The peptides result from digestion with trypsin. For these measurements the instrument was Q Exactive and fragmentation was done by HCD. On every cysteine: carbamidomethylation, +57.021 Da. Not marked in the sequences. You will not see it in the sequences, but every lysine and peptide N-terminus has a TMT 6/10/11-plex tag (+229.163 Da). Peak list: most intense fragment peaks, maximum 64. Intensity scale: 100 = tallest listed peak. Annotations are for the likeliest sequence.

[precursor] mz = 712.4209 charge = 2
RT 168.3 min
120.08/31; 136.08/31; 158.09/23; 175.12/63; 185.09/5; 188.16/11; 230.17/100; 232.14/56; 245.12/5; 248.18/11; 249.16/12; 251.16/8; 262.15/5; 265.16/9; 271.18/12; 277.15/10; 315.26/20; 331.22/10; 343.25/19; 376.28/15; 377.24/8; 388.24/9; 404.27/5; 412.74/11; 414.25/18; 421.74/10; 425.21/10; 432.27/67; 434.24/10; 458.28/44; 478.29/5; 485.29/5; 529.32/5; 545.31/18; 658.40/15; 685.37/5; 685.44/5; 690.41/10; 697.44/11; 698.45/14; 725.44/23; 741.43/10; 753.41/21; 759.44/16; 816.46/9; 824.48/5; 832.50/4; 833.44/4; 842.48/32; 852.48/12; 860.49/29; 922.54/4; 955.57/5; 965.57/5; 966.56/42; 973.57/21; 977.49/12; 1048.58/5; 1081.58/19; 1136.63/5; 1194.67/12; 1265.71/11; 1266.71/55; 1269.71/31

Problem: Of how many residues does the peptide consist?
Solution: A total of 10 residues.

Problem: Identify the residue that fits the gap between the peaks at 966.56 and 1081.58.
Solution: Observed 115.02, residue mass 115.03, matched to aspartate (D).

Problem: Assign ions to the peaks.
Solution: y1+ +R = 175.12, y8+ = 966.56, y9+ +D = 1081.58, b1+ +L = 343.25, b2+ +D = 458.28, b3+ +S = 545.31, b4+ +L = 658.40, b5+ +T = 759.44, b6+ +T = 860.49, b7+ +L = 973.57, b8+ +Y = 1136.63, y1-NH3+ = 158.09, y2-NH3+ = 271.18, y3-NH3+ = 434.24, b5-H2O+ = 741.43, b6-H2O+ = 842.48, b7-H2O+ = 955.57, a1+ = 315.26, Y immonium = 136.08, whole tag = 230.17

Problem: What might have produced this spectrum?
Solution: LDSLTTLYLR
Assignment confidence: 99%
Likely co-fragmented peptide: TTPPVLDSDGSFFLYSR (3+), giving y2+ = 262.15, y3+ = 425.21, b2+ = 432.27, b3+ = 529.32, y5+ = 685.37, b5+ = 725.44